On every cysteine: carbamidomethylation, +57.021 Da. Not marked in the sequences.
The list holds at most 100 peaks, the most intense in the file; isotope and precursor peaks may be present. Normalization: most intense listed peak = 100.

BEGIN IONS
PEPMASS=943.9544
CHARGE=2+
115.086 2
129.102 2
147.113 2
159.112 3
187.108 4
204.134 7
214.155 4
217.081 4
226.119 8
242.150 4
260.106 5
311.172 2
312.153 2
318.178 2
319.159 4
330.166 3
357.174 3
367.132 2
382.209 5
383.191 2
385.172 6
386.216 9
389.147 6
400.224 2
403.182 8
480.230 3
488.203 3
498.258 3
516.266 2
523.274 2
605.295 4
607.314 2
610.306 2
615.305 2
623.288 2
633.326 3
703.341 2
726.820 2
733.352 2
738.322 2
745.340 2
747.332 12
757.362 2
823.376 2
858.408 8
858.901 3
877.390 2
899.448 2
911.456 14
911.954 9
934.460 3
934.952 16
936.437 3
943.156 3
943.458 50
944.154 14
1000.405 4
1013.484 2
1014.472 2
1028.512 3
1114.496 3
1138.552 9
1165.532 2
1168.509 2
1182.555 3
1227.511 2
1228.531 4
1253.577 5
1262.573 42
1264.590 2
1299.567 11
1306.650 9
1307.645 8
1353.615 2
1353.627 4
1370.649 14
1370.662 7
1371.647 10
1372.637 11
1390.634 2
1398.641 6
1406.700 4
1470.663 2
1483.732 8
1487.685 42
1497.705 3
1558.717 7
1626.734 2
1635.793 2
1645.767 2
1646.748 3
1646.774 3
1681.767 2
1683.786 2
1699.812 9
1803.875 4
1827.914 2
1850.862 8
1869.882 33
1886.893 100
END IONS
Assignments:
mz,ion
386.216,y3 +PNR
523.274,y4 +H
610.306,y5 +S
757.362,y6 +F
858.408,y7 +T
1165.532,y9 +CF
1262.573,y10 +P
1390.634,y11 +Q
1487.685,y12 +P
1558.717,y13 +A
1645.767,y14 +S
823.376,y14²⁺
242.150,b2 +QL
400.224,b4 +SA
623.288,y10-NH3²⁺
1372.637,y11-H2O
1470.663,y12-NH3
311.172,b3-H2O
312.153,b3-NH3
382.209,b4-H2O
383.191,b4-NH3
607.314,b6-H2O
214.155,a2
934.952,p-H2O²⁺
1886.893,p
1646.774,y14 13C
Interpretation: QLSAPQPCFTFSHPNR (almost certain)
PTMs: only the fixed ones | Formula: C83H123N25O24S | Precursor mass error: +2.6 ppm | Taxon: Homo sapiens | Measured neutral mass: 1885.894 Da | Peptide ends: one end was not made by the enzyme | Stretches of unproven order: Q1-L2, C8-F9, P14-R16

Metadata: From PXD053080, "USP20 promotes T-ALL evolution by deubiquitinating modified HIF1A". The sample comes from Homo sapiens. Sample details: material: cell lysate immunoprecipitate; genotype: USP20-Flag overexpression; treatment: control IgG pull-down. Digestion enzyme: trypsin. Measured on Orbitrap Exploris 480. The software merged each recognised isotope cluster into one peak at charge 1.